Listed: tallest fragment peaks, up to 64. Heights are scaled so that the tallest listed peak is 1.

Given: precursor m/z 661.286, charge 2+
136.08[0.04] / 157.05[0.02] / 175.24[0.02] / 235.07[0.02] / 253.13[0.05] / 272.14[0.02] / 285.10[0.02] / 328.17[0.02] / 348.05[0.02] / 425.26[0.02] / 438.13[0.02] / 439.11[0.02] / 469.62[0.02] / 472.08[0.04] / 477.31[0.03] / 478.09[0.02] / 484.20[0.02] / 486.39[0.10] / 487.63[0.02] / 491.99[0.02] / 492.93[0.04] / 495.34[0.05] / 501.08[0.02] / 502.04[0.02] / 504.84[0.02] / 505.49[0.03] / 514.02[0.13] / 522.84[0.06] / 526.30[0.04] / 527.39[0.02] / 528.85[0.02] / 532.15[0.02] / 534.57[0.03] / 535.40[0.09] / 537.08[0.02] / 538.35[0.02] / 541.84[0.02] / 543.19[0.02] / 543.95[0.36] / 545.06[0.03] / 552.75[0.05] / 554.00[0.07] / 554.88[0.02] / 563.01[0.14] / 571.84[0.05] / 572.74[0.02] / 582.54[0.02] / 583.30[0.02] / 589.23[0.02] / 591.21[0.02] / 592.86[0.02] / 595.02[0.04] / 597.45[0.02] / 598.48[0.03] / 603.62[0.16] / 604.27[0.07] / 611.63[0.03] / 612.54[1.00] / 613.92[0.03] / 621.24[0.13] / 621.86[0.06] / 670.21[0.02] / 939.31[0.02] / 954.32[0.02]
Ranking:
1. RQAS(ph)ESSSRPH (confidence 0.75)
2. RQASES(ph)SSRPH (confidence 0.15)
3. RQASESSS(ph)RPH (confidence 0.05)
The peaks do not settle the modification site.
Protein's organism: Mus musculus
Peak assignments (best match):
136.08[0.04] = none / 157.05[0.02] = none / 175.24[0.02] = none / 235.07[0.02] = none / 253.13[0.05] = y2 / 272.14[0.02] = none / 285.10[0.02] = b2 / 328.17[0.02] = none / 348.05[0.02] = none / 425.26[0.02] = b4-H3PO4 / 438.13[0.02] = none / 439.11[0.02] = none / 469.62[0.02] = none / 472.08[0.04] = none / 477.31[0.03] = none / 478.09[0.02] = none / 484.20[0.02] = none / 486.39[0.10] = b9-H3PO4^2 / 487.63[0.02] = none / 491.99[0.02] = none / 492.93[0.04] = none / 495.34[0.05] = a4 / 501.08[0.02] = none / 502.04[0.02] = none / 504.84[0.02] = none / 505.49[0.03] = none / 514.02[0.13] = none / 522.84[0.06] = none / 526.30[0.04] = none / 527.39[0.02] = none / 528.85[0.02] = none / 532.15[0.02] = none / 534.57[0.03] = none / 535.40[0.09] = none / 537.08[0.02] = none / 538.35[0.02] = none / 541.84[0.02] = none / 543.19[0.02] = none / 543.95[0.36] = none / 545.06[0.03] = none / 552.75[0.05] = none / 554.00[0.07] = none / 554.88[0.02] = none / 563.01[0.14] = none / 571.84[0.05] = none / 572.74[0.02] = none / 582.54[0.02] = none / 583.30[0.02] = none / 589.23[0.02] = none / 591.21[0.02] = none / 592.86[0.02] = none / 595.02[0.04] = none / 597.45[0.02] = none / 598.48[0.03] = none / 603.62[0.16] = none / 604.27[0.07] = none / 611.63[0.03] = none / 612.54[1.00] = prec-H3PO4^2 / 613.92[0.03] = none / 621.24[0.13] = none / 621.86[0.06] = none / 670.21[0.02] = none / 939.31[0.02] = none / 954.32[0.02] = none

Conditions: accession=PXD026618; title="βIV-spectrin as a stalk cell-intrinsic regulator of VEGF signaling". The origin of the sample is Mus musculus. Sample details: material: endothelial cells; extract: phosphopeptide enrichment, TiO2. Data acquired on Orbitrap Fusion Lumos. Fragment tolerance: 0.5 m/z.